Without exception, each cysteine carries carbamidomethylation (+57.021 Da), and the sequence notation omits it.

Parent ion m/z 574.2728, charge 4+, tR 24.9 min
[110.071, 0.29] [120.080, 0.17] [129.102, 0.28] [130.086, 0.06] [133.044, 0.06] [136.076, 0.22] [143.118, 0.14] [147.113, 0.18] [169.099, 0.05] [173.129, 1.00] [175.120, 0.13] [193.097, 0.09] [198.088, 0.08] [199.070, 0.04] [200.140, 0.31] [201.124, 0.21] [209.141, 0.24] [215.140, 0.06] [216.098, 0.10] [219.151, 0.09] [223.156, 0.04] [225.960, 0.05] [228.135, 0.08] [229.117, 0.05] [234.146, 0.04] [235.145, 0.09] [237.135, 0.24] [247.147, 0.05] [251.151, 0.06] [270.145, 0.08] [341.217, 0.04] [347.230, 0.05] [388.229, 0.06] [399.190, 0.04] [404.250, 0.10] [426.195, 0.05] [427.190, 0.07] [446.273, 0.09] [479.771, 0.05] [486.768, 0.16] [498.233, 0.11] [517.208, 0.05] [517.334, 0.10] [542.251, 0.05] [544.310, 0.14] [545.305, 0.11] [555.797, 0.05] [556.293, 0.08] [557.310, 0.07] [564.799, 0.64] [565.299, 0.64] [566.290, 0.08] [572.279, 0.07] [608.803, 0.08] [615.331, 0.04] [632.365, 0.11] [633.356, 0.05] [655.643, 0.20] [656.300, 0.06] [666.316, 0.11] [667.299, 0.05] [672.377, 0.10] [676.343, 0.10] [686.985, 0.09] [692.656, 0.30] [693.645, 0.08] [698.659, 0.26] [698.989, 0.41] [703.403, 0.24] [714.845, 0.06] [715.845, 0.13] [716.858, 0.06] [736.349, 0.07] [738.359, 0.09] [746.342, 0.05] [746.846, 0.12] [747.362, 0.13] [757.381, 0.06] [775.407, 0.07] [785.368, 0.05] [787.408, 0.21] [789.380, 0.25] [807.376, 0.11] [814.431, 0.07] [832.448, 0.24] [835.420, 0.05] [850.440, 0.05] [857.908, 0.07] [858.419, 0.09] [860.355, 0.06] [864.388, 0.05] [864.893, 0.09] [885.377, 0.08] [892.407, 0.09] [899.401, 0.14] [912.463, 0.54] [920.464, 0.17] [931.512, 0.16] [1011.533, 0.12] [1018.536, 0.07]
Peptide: SLESYHFVDEN(deam)GKDQGVNVR
How sure: high, 98%
PTMs: deamidation on N11
Formula: C98H148N28O36
Intensity explained: 34%
Observed mass: 2293.062 Da
Order not shown by the fragments: S4-Y5, E10-N11, G12-K13, G16-V17, N18-V19
Peak assignments: 110.071 (Imm-H); 120.080 (Imm-F); 136.076 (Imm-Y); 173.129 (a2); 175.120 (y1); 201.124 (b2); 388.229 (y3); 399.190 (b4-H2O); 486.768 (y9(2+)); 517.208 (internal-ESYH); 544.310 (y5); 572.279 (y15(3+)); 608.803 (y11(2+)); 655.643 (y17(3+)); 666.316 (y12(2+)); 672.377 (y6); 698.659 (y18(3+)); 698.989 (y18(3+) M+1); 715.845 (y13(2+)); 736.349 (y19(3+)); 787.408 (y7); 789.380 (y14(2+)); 857.908 (y15(2+)); 864.388 (b7)

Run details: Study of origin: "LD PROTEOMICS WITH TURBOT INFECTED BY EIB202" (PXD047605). Source organism: Scophthalmus maximus. Conditions of this sample: material: liver lipid droplets; time: 48 hours post-injection; treatment: PBS injection (control). Digestion of the proteins employed trypsin. Tandem mass spectra were obtained on Q Exactive HF by means of HCD fragmentation.